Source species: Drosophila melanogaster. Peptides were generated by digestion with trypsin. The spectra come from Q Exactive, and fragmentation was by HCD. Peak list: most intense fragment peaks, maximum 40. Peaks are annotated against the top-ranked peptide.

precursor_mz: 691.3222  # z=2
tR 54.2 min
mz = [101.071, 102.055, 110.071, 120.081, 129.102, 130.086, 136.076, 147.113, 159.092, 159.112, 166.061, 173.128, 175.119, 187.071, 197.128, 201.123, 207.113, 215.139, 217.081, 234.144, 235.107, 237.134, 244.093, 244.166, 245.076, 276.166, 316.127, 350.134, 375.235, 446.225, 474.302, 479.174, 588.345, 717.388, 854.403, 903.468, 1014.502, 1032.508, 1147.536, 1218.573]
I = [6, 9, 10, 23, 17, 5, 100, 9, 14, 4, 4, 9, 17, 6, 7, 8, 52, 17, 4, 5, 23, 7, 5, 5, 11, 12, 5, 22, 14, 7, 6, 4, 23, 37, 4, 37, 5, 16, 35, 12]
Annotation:
- imm. E, 102.06
- imm. Y, 136.08
- imm. W, 159.09
- int. VT-CO, 173.13
- y1, 175.12
- int. AD, 187.07
- int. VT, 201.12
- a2, 207.11
- int. DE-CO, 217.08
- b2, 235.11
- int. EN, 244.09
- int. DE, 245.08
- y2, 276.17
- int. EW, 316.13
- b3, 350.13
- y3, 375.24
- y4, 474.30
- b4, 479.17
- y5, 588.35
- y6, 717.39
- y7, 903.47
- y8-H2O, 1014.50
- y8, 1032.51
- y9, 1147.54
- y10, 1218.57
Possible peptides:
- YADEWENVVTR, 99%
PTMs: none | Formula: C61H88N16O21 | Intensity explained: 79% | Measured neutral mass: 1380.630 Da | Residues whose order the peaks leave open: none